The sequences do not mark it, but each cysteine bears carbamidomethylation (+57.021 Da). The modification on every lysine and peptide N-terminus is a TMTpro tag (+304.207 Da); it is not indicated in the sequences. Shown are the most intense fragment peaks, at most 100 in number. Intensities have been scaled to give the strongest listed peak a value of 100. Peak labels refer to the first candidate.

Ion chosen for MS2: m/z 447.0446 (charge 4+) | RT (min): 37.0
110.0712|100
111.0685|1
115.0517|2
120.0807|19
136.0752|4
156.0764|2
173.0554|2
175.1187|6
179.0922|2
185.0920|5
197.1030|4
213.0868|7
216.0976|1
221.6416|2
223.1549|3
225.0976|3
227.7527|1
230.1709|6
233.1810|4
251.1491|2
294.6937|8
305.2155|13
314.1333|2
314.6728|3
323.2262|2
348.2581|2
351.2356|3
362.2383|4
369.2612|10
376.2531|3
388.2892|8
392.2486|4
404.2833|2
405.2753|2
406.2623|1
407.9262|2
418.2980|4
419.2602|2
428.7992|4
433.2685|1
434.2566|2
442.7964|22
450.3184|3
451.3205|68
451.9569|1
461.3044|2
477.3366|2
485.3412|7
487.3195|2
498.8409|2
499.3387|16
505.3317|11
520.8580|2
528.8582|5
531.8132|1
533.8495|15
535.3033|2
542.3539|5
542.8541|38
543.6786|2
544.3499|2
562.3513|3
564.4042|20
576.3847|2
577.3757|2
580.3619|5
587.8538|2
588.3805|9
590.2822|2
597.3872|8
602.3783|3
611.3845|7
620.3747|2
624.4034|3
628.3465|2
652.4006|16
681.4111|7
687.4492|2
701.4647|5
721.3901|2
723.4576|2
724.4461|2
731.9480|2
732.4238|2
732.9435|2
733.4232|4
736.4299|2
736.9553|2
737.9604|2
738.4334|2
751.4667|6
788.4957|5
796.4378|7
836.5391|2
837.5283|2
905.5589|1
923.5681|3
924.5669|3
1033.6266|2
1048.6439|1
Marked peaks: 451.3205 -> y1; 564.4042 -> y2; 701.4647 -> y3; 351.2356 -> y3++; 788.4957 -> y4; 1048.6439 -> y6; 369.2612 -> b1++; 442.7964 -> b2++; 499.3387 -> b3++; 542.8541 -> b4++; 611.3845 -> b5++; 407.9262 -> b5+++; 533.8495 -> b4-H2O++; 602.3783 -> b5-H2O++; 197.1030 -> SH-CO internal; 223.1549 -> HI-CO internal; 225.0976 -> SH internal; 251.1491 -> HI internal; 110.0712 -> Imm-H; 120.0807 -> Imm-F; 305.2155 -> cleaved tag
Likeliest peptide: KFISHIK (confidence 98%)
Molecular formula: C66[13C]21H144N14[15N]6O18 | Monoisotopic mass: 1784.1494 Da | Mass error: -0.1 ppm | Explained intensity: 58% | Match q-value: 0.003 | Protein: Complement C3 (C3, Q2UVX4) | Protein positions: 1581-1587 | Species: Bos taurus | Measured neutral mass: 1784.149 Da | Residues the ladder does not order: none

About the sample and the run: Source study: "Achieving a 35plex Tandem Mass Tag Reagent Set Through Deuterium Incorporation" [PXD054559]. The biological source of the sample is Homo sapiens. Experimental condition: material: cells. The proteins underwent trypsin digestion. Peptide fragmentation: HCD.